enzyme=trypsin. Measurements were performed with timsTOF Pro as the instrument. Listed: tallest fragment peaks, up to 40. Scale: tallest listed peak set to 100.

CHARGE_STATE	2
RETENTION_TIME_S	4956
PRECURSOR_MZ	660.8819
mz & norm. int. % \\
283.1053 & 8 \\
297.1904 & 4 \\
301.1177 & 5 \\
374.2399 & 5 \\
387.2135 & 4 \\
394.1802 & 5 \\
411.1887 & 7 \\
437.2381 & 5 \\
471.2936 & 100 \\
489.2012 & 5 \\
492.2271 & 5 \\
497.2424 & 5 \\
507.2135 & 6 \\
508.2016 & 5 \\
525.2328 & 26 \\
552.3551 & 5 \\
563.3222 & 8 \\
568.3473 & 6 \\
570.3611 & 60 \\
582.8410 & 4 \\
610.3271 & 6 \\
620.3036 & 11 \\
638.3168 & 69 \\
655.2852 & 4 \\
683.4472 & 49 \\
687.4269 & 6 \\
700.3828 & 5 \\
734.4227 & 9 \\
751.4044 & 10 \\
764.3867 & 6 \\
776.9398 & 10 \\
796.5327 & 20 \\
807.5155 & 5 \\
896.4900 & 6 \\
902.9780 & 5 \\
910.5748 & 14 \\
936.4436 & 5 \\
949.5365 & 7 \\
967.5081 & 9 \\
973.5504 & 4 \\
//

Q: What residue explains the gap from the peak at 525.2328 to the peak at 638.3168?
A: gap=113.0840; residue=leucine or isoleucine (L/I); residue mass=113.0841

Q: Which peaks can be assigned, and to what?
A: 374.24 (y4) | 471.29 (y5 +P) | 570.36 (y6 +V) | 683.45 (y7 +I) | 796.53 (y8 +L) | 910.57 (y9 +N) | 411.19 (b4) | 525.23 (b5 +N) | 638.32 (b6 +L) | 751.40 (b7 +I) | 508.20 (b5-NH3) | 620.30 (b6-H2O) | 283.11 (int GEN-H2O) | 301.12 (int GEN)

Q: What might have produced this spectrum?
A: [-17.0265]-QIGENLIVPGGIK
Match confidence: 0.99

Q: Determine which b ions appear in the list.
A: b4, b5, b6 and b7.

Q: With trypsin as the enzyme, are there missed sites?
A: No, none.